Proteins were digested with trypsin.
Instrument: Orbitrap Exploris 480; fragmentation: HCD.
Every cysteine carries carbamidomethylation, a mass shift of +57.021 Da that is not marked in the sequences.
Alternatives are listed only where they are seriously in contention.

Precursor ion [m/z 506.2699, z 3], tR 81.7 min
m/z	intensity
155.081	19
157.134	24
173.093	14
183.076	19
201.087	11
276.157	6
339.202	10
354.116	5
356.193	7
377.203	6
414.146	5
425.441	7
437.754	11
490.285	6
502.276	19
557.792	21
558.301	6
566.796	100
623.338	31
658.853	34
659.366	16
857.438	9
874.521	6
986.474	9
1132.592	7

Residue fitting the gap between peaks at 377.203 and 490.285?
The spacing comes out at 113.082. That corresponds to leucine or isoleucine (L/I), residue mass 113.084.

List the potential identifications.
EAAIEELRDLTEK 0.90

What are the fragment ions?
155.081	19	?
157.134	24	?
173.093	14	a2
183.076	19	b2-H2O
201.087	11	b2
276.157	6	y2
339.202	10	?
354.116	5	?
356.193	7	?
377.203	6	y3
414.146	5	?
425.441	7	?
437.754	11	y7^2+
490.285	6	y4
502.276	19	y8^2+
557.792	21	y9-H2O^2+
558.301	6	?
566.796	100	y9^2+
623.338	31	y10^2+
658.853	34	y11^2+
659.366	16	?
857.438	9	?
874.521	6	?
986.474	9	?
1132.592	7	y9